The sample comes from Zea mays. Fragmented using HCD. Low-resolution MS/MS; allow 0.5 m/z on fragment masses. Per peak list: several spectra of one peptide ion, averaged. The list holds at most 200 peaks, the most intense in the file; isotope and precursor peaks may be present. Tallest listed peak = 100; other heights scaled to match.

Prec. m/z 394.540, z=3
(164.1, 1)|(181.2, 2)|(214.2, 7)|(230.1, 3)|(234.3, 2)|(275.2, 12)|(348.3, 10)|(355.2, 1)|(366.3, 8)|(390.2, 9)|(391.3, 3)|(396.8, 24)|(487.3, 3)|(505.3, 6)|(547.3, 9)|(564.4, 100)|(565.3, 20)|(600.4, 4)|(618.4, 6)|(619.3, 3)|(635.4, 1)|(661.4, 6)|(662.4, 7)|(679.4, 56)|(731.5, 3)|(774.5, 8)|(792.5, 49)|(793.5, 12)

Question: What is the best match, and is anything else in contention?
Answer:
#1 LYILDHHDR, strong

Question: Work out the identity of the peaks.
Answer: 214.2: y3 2+ | 564.4: y4 | 679.4: y5 | 792.5: y6 | 396.8: y6 2+ | 390.2: b3 | 618.4: b5 | 547.3: y4-NH3 | 661.4: y5-H2O | 662.4: y5-NH3 | 774.5: y6-H2O | 600.4: b5-H2O | 391.3: b3 iso1 | 565.3: y4 iso1 | 619.3: b5 iso1 | 793.5: y6 iso1

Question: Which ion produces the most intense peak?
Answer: m/z 564.4 is labelled y4, which refers to the last 4 residues (HHDR), charge 1+.

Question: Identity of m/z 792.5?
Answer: The ion at m/z 792.5 is y6, corresponding to the last 6 residues (LDHHDR), charge 1+.

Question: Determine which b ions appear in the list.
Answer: b3 and b5.